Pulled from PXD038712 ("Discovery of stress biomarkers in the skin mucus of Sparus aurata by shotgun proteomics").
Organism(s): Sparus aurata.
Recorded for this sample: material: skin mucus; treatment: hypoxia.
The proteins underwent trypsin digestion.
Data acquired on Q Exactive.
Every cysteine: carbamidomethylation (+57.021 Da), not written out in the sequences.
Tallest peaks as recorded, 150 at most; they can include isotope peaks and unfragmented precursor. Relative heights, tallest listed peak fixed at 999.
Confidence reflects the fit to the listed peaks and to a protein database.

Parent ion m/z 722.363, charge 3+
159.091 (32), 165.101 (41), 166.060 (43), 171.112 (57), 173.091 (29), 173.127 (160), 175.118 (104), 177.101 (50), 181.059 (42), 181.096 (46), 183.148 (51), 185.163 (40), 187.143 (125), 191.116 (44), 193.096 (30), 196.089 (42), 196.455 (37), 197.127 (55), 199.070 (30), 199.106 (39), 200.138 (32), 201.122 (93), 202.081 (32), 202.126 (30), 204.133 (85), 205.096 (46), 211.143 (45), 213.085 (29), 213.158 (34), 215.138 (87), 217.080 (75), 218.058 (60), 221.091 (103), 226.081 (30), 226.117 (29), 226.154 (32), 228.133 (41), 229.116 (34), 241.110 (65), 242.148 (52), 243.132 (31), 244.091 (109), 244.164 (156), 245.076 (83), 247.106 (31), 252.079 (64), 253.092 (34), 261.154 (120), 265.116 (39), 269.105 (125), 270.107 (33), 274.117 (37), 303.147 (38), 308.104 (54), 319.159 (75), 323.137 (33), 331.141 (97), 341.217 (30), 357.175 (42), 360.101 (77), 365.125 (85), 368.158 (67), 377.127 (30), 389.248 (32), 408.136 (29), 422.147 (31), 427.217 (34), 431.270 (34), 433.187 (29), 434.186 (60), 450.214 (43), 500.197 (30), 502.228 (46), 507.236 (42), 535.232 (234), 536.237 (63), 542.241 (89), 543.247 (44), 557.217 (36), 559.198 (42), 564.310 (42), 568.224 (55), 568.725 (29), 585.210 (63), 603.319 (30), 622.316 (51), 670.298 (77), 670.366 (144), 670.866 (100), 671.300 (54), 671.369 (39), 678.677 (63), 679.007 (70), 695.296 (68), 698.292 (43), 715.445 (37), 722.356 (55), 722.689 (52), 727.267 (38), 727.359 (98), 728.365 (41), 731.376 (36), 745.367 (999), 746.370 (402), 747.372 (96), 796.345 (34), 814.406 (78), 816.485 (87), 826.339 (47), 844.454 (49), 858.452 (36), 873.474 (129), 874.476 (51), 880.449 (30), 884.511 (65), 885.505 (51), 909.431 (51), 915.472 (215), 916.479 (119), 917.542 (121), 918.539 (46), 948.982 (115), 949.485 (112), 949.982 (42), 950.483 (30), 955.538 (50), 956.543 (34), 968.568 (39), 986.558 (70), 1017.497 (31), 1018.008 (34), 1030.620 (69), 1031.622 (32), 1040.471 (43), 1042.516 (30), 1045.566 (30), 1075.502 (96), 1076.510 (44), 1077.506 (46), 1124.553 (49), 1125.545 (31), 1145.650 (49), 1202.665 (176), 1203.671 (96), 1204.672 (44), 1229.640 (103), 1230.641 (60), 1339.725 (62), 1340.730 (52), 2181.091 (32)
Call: MHDEDVVHGDLTTSNILLR (confidence 0.99)
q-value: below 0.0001
Measured neutral mass: 2164.067 Da
Residues whose order the peaks leave open: D3-V6, S14-L18
Labelled peaks: [(175.12, "y(1)"), (241.11, "a(2)"), (269.11, "b(2)"), (270.11, "b(2) isotope"), (568.22, "b(10)++"), (568.73, "b(10)++ isotope"), (670.37, "y(12)++"), (670.87, "y(12)++ isotope"), (671.37, "y(12)++ 2nd isotope"), (678.68, "y(18)+++"), (679.01, "y(18)+++ isotope"), (715.45, "y(6)"), (722.36, "parent+++"), (722.69, "parent+++ isotope"), (727.27, "b(6)"), (816.49, "y(7)"), (826.34, "b(7)"), (917.54, "y(8)"), (918.54, "y(8) isotope"), (948.98, "y(17)++"), (949.49, "y(17)++ isotope"), (949.98, "y(17)++ 2nd isotope"), (950.48, "y(17)++ 3rd isotope"), (1030.62, "y(9)"), (1031.62, "y(9) isotope"), (1145.65, "y(10)"), (1202.67, "y(11)"), (1203.67, "y(11) isotope"), (1204.67, "y(11) 2nd isotope"), (1339.73, "y(12)"), (1340.73, "y(12) isotope")]